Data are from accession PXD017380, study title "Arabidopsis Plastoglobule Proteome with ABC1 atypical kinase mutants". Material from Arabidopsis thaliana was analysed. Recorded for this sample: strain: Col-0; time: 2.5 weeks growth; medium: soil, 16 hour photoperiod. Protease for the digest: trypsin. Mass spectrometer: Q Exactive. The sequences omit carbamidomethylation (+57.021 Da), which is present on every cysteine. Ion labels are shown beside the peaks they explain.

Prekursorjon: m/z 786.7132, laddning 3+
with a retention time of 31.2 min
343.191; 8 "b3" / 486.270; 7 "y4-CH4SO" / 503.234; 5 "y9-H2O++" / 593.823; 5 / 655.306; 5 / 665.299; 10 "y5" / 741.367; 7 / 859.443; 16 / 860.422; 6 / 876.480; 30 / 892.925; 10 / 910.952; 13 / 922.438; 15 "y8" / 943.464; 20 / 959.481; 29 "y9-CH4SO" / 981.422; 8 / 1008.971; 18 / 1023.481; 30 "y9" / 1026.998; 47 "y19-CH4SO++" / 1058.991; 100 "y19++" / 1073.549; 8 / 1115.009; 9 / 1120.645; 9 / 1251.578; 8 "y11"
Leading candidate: IQTMTTSDTKDITGTVDEVM(+15.99)R
Certainty: fairly confident, 90%
Runners-up: nothing close
Modifications: oxidation on M20
Error: +3.7 ppm
Matched intensity: 61%
Residues the ladder does not order: I1-Q2, M4-K10, D11-I12, G14-V16, D17-R21